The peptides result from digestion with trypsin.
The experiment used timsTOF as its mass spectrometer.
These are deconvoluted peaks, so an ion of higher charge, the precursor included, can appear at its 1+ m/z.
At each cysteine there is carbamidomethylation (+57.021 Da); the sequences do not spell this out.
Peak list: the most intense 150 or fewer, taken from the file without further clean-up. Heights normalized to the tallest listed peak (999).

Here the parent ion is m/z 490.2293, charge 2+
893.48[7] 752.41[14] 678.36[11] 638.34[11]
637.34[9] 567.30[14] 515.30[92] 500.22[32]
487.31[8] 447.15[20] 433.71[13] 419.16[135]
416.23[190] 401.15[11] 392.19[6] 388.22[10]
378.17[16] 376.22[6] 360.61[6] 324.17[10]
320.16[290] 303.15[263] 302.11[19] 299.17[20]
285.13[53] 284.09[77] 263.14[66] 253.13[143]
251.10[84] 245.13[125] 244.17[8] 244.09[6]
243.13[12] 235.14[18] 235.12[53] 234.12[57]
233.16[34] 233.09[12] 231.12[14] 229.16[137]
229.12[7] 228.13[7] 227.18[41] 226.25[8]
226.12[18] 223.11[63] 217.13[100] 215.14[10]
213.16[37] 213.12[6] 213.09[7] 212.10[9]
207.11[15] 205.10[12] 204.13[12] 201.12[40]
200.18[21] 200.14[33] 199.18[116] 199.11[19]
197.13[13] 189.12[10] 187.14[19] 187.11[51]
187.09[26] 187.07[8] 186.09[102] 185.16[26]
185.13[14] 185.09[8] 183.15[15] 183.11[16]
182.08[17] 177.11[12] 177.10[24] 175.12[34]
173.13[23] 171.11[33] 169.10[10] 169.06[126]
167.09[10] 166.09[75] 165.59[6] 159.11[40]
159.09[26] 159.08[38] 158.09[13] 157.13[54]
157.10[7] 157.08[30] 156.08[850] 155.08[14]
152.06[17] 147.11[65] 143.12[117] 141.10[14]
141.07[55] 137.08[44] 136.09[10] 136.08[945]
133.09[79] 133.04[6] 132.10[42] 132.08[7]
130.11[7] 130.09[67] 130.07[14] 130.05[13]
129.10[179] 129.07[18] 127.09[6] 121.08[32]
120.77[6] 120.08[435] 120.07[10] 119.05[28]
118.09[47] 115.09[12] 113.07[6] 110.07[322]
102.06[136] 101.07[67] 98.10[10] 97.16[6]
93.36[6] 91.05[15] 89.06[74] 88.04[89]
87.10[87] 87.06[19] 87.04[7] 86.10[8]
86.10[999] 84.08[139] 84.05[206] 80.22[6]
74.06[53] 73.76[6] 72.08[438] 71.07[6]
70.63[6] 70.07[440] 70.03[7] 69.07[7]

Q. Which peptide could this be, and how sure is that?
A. EGDYVLFH
P(correct): 99%

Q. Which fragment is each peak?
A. immonium L/I 86.10; immonium Y 136.08; y1 156.08; immonium V 72.08; immonium F 120.08; immonium H 110.07; y2 303.15; immonium E-H2O 84.05; y3 416.23; a1 102.06; b2-H2O 169.06; y4 515.30; immonium D 88.04; b3-H2O 284.09; int. YV 263.14; y2-H2O 285.13; immonium Y 13C 137.08; a2 159.08; int. VL 213.16; immonium F 13C 121.08; y1 13C 157.08; int. VL-CO 185.16; b4-H2O 447.15; int. YV-CO 235.14; int. DYV 378.17; y5 678.36; b2 187.07; int. YVL 376.22

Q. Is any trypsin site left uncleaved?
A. No site was missed.

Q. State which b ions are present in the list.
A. b2.